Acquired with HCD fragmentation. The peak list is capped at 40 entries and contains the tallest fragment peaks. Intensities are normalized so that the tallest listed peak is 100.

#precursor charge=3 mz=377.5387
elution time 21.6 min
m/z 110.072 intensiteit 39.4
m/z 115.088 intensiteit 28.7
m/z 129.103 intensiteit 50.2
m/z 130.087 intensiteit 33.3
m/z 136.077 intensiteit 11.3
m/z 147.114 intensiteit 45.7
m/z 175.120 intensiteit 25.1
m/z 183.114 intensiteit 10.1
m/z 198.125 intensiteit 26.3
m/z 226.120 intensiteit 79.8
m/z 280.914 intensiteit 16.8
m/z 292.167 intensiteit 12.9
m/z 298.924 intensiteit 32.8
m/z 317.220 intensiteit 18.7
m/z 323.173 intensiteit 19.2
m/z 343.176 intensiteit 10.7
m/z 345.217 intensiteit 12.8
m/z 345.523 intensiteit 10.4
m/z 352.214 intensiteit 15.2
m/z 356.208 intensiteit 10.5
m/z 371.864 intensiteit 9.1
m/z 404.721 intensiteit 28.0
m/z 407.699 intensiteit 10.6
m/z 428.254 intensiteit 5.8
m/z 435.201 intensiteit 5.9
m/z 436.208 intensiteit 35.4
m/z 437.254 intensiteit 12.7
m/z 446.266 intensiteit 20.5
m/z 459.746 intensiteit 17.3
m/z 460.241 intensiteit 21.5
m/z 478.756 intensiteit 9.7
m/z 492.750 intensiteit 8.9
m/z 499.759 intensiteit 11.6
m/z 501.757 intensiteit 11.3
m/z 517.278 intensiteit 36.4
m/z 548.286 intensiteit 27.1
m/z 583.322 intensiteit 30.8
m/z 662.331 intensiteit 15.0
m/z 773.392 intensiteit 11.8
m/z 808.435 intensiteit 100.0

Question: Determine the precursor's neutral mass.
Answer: 1129.594 Da, the result of (m/z minus 1.00728) times 3.

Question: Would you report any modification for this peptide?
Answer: None.

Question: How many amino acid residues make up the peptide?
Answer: A total of 10 residues.

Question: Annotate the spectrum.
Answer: 147.114 = y1 | 317.220 = y3 | 446.266 = y4 | 583.322 = y5 | 292.167 = y5^2 | 808.435 = y7 | 404.721 = y7^2 | 517.278 = y9^2 | 323.173 = b3 | 548.286 = b5 | 343.176 = b6^2 | 407.699 = b7^2 | 436.208 = b8^2 | 492.750 = b9^2 | 129.103 = y1-H2O | 130.087 = y1-NH3 | 428.254 = y4-H2O | 459.746 = y8-H2O^2 | 460.241 = y8-NH3^2 | 371.864 = precursor-NH3^3 | 198.125 = internal PQ-CO | 226.120 = internal PQ | 662.331 = internal PQHEGL | 110.072 = immonium H

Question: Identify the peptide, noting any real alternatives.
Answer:
1. PPQPQHEGLK	99%

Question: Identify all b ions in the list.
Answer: b3, b5, b6, b7, b8 and b9.

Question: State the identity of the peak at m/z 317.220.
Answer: It is y3 at m/z 317.220: the last 3 residues (GLK), charge 1+.

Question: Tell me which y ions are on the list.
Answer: y1, y3, y4, y5, y7 and y9.

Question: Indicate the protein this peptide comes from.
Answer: IQ domain-containing protein N (IQCN, Q9H0B3), residues 51 to 60.